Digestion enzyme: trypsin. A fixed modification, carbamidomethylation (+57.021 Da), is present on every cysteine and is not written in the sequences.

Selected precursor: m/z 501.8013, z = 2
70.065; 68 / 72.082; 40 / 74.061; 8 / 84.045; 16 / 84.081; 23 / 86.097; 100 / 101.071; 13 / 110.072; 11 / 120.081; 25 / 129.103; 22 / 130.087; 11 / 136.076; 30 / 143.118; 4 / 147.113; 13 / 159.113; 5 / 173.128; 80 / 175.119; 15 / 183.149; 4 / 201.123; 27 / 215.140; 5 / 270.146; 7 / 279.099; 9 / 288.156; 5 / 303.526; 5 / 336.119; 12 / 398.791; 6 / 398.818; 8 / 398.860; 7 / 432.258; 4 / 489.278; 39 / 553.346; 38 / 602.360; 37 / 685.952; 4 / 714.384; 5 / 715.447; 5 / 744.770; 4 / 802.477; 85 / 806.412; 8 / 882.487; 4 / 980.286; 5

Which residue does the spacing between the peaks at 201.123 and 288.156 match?
With a residue mass of 87.032, serine (S) matches the gap of 87.033.

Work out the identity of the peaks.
{"y1": 175.119, "y4": 432.258, "y5": 489.278, "y6": 602.360, "y7": 715.447, "y8": 802.477, "b2": 201.123, "b3": 288.156, "b3-H2O": 270.146, "a1": 74.061, "a2": 173.128, "immonium V": 72.082, "immonium L/I": 86.097}

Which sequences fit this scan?
TVSLIGGLSR
Reliability: confident, 99%

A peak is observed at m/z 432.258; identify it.
The annotation at m/z 432.258 is y4, which stands for the last 4 residues (GLSR), charge 1+.

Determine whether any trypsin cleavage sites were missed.
It has none.